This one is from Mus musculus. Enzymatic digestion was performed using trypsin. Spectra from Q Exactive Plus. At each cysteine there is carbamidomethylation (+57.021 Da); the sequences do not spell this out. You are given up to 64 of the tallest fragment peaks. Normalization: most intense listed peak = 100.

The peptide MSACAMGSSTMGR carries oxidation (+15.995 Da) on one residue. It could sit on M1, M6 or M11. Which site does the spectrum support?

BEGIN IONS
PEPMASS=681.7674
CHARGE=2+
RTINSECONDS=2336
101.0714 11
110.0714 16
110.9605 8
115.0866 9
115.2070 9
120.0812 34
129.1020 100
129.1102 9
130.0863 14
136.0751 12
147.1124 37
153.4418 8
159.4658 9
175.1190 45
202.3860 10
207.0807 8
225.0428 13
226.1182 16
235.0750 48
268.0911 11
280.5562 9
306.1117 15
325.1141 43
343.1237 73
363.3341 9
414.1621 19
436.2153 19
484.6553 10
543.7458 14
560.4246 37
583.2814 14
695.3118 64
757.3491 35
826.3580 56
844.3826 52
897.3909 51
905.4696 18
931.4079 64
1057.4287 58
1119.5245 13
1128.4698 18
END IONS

The modification sits at M1, so the peptide is M[Oxidation]SACAMGSSTMGR. y8 at 826.3580, y9 at 897.3909 and y10 at 1057.4287: consistent with M1, not with M6. Ion evidence (y7 at 695.3118, y8 at 826.3580 and y10 at 1057.4287) fits M1, not M11.

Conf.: 0.99
Fragment matches:
| m/z | ion |
|---|---|
| 175.1190 | y1 |
| 207.0807 | a2 |
| 235.0750 | b2 |
| 306.1117 | b3 |
| 695.3118 | y7 |
| 826.3580 | y8 |
| 897.3909 | y9 |
| 1057.4287 | y10 |
| 1128.4698 | y11 |